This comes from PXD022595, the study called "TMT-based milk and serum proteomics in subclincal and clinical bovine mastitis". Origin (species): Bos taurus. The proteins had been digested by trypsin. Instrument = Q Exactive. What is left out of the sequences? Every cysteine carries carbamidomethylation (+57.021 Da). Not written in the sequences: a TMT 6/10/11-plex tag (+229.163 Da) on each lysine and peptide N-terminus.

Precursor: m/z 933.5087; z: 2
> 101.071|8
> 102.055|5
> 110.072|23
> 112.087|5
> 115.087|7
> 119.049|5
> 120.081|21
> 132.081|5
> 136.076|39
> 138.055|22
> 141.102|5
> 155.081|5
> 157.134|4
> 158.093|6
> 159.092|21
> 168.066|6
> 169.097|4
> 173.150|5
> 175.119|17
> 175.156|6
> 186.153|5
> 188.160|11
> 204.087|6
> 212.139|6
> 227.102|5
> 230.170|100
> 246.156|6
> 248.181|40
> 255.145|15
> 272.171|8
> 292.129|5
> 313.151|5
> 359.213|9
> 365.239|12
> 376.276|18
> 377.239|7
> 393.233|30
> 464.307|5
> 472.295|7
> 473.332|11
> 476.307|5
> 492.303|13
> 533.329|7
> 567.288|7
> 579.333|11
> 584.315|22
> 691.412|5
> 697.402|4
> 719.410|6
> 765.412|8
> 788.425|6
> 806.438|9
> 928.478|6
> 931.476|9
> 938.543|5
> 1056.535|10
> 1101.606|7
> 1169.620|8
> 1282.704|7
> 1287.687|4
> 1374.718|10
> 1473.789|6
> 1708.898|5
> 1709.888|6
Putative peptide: YVSWYQLIPGSAPR
Reliability: almost certain, 99%
Modified residues: only the fixed ones
Formula: C86[13C]4H133N20[15N]O22
Error: -0.5 ppm
Matched intensity: 56%
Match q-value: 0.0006
Precursor neutral mass: 1865.003 Da
Specificity: one end was not made by the enzyme
Peak labels: immonium Q (101.071); immonium R-17 (112.087); immonium Y (136.076); y1-17 (158.093); immonium W (159.092); y1 (175.119); intact tag (230.170); y2-17 (255.145); y2 (272.171); internal PGSA (313.151); a1 (365.239); b1 (393.233); a2 (464.307); b2 (492.303); y6-17 (567.288); b3 (579.333); y6 (584.315); y7 (697.402); b4 (765.412); b5 (928.478); y9 (938.543); b6 (1056.535); y10 (1101.606); b7 (1169.620); b8 (1282.704); y11 (1287.687); y12 (1374.718); y13 (1473.789)